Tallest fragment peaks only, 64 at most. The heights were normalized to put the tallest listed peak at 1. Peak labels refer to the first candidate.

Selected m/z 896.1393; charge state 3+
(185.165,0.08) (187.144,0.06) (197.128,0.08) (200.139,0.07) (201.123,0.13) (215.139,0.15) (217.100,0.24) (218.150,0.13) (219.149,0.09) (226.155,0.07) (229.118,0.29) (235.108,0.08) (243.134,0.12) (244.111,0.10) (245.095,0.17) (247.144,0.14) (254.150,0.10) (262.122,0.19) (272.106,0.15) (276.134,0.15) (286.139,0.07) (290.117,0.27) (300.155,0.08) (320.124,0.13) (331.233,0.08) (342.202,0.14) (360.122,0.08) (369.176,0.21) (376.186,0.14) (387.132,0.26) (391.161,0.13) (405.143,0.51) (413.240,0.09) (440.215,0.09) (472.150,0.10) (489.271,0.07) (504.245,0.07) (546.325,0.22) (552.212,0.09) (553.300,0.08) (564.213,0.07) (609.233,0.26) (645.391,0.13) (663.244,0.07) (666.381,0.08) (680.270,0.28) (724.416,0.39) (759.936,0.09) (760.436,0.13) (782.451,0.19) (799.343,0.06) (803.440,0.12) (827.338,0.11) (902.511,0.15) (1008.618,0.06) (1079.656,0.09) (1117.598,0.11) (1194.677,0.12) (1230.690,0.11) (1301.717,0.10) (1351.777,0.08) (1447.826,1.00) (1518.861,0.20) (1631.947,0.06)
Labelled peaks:
218.150: y2
331.233: y3
546.325: y5
645.391: y6
782.451: y7
1008.618: y9
1079.656: y10
1194.677: y11
1447.826: y14
724.416: y14++
1518.861: y15
759.936: y15++
1631.947: y16
290.117: b2
405.143: b3
552.212: b4
609.233: b5
680.270: b6
827.338: b7
200.139: y2-H2O
201.123: y2-NH3
272.106: b2-H2O
387.132: b3-H2O
262.122: a2
799.343: a7
215.139: internal-EL-CO
219.149: internal-FV-CO
229.118: internal-VE
243.134: internal-EL
247.144: internal-FV
254.150: internal-PGV
276.134: internal-FGA
286.139: internal-VDA
300.155: internal-DAL
320.124: internal-DFG
342.202: internal-VEL
369.176: internal-PGVD
376.186: internal-FVE
391.161: internal-DFGA
413.240: internal-VELA
440.215: internal-PGVDA
489.271: internal-FVEL
553.300: internal-PGVDAL
760.436: y15++ M+1
Interpretation: [Carbamidomethyl]-MTDFGAFVELAPGVDALLHVSQIAK [moderate]

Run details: Material from Roseburia intestinalis L1-82 was analysed. Sample conditions: strain: L1-82; genome: PRJNA30005; medium: YCFA with 0.5% glucose; time: mid-exponential phase. Digested with trypsin. Acquisition: HCD on Q Exactive.